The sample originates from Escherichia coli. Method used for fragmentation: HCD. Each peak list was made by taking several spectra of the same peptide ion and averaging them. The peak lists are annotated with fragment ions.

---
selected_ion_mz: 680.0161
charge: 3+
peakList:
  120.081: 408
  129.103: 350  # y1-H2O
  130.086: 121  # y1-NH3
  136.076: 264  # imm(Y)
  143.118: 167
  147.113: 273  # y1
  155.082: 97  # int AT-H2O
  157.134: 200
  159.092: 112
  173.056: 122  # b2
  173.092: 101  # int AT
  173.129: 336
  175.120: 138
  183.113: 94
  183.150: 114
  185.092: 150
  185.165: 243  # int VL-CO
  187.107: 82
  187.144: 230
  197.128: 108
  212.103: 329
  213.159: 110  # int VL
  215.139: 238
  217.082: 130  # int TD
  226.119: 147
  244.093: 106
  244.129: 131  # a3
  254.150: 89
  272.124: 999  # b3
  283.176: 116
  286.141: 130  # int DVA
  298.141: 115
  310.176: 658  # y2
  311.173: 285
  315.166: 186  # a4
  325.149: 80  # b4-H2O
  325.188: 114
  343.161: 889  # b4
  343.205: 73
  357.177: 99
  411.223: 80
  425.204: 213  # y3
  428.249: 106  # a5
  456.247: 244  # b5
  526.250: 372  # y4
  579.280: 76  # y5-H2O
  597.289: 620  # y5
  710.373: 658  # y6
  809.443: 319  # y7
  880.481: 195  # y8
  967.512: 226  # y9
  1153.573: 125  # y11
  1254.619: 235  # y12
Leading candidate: GDVAIGATVTDASAVLATDYK - 99%
Modified residues: none
Chemical formula: C88H144N22O33
Monoisotopic mass: 2037.0266 Da
Bonds covered: 15 of 20
Species: Escherichia coli
Order not fixed by the main ion series: G1-D2, G6-V9, D11-A12